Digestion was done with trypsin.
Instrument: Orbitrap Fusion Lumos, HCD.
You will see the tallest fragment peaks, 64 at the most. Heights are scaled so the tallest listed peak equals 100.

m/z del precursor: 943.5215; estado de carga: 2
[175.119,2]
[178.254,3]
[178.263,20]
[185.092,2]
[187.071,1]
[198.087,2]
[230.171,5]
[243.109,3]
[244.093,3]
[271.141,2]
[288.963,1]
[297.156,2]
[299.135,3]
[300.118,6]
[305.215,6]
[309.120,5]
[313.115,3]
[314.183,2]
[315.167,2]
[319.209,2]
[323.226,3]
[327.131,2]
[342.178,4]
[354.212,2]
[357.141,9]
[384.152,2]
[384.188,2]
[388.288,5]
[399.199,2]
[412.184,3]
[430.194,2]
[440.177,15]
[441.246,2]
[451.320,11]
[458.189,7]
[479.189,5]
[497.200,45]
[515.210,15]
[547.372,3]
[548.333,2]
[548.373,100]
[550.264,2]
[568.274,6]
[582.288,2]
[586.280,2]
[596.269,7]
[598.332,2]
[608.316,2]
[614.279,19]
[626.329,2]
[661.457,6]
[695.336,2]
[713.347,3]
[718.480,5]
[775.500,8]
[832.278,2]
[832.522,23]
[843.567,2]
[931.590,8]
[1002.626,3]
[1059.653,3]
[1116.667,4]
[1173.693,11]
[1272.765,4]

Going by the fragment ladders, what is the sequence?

The uncharged mass of the precursor at m/z 943.5215 (2+) is 1885.028 Da.

For the y series, read from the C-terminus and start from water plus a proton (19.018):
y1 451.320: +432.302 = K(+304.21)
y2 548.373: +97.053 = P
y3 661.457: +113.084 = L/I
y4 718.480: +57.023 = G
y5 775.500: +57.020 = G
y6 832.522: +57.022 = G
y7 931.590: +99.068 = V
y8 1002.626: +71.036 = A
y9 1059.653: +57.027 = G
y10 1116.667: +57.014 = G
y11 1173.693: +57.026 = G
y12 1272.765: +99.072 = V
Subtracting the last y ion from MH+: 613.27 = an unassigned stretch

b ions: N-terminus first, starting mass one proton (1.007):
b2 185.092: +184.085 = maybe P + S; order not shown
b3 300.118: +115.026 = D
b4 357.141: +57.023 = G
b5 458.189: +101.048 = T
b6 515.210: +57.021 = G
b7 614.279: +99.069 = V
b8 713.347: +99.068 = V

That gives (184.085 Da)DGTGVVGGGAVGGGLPK[TMTpro]; these steps do not settle the rest. L is written for L/I.

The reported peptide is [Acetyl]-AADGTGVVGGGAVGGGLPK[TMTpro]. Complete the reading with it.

184.085 Da is [Acetyl]-AA, whose residues add up to 184.085.
Calculated mass 1885.023 Da; observed 1885.028 Da.

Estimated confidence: very strong, 99%
Labelled peaks: 451.320 -> y1, 548.373 -> y2, 661.457 -> y3, 718.480 -> y4, 775.500 -> y5, 832.522 -> y6, 931.590 -> y7, 1002.626 -> y8, 1059.653 -> y9, 1116.667 -> y10, 1173.693 -> y11, 1272.765 -> y12, 185.092 -> b2, 300.118 -> b3, 357.141 -> b4, 458.189 -> b5, 515.210 -> b6, 614.279 -> b7, 713.347 -> b8, 440.177 -> b5-18, 497.200 -> b6-18, 596.269 -> b7-18, 695.336 -> b8-18, 430.194 -> a5, 586.280 -> a7, 187.071 -> int. AD, 243.109 -> int. GGGA, 244.093 -> int. ADG, 271.141 -> int. VGGG, 315.167 -> int. GTGV, 305.215 -> tag ion